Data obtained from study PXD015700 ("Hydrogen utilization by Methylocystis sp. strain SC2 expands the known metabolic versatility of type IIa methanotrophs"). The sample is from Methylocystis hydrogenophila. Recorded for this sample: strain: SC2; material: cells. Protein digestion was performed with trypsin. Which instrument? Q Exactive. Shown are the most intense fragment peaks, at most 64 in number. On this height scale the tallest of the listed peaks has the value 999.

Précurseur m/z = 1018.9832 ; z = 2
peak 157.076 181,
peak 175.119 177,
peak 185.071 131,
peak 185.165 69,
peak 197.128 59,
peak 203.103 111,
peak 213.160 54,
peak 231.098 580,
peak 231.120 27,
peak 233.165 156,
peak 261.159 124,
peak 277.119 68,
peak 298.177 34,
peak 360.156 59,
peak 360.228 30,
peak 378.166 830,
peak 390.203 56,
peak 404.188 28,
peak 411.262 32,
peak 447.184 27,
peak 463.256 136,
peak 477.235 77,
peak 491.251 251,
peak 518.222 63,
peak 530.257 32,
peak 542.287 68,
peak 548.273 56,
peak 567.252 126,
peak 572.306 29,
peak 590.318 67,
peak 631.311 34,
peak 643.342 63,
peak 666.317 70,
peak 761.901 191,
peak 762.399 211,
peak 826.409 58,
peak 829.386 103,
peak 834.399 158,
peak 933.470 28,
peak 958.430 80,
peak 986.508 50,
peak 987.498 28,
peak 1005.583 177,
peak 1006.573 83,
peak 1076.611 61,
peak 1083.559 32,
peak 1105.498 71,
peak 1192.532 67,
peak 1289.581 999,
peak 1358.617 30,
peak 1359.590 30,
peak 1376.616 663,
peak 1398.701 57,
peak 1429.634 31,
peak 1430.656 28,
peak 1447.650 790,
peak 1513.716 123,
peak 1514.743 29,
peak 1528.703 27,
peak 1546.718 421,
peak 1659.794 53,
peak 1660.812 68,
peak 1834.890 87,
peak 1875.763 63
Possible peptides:
1) TEFIVASPSFEYVYNDR [99%]
Modified residues: none; Calculated monoisotopic mass: 2035.9527 Da
What each peak is:
m/z 175.119: y(1)
m/z 185.165: int(IV-CO)
m/z 203.103: a(2)
m/z 213.160: int(IV)
m/z 231.098: b(2)
m/z 233.165: int(FI-CO)
m/z 261.159: int(FI)
m/z 277.119: int(EF)
m/z 360.156: b(3)-H2O
m/z 360.228: int(FIV)
m/z 378.166: b(3)
m/z 390.203: int(EFI)
m/z 404.188: y(3)
m/z 463.256: a(4)
m/z 491.251: b(4)
m/z 567.252: y(4)
m/z 572.306: b(5)-H2O
m/z 590.318: b(5)
m/z 643.342: b(6)-H2O
m/z 666.317: y(5)
m/z 829.386: y(6)
m/z 958.430: y(7)
m/z 1105.498: y(8)
m/z 1192.532: y(9)
m/z 1289.581: y(10)
m/z 1359.590: y(11)-NH3
m/z 1376.616: y(11)
m/z 1429.634: y(12)-H2O
m/z 1447.650: y(12)
m/z 1528.703: y(13)-H2O
m/z 1546.718: y(13)
m/z 1659.794: y(14)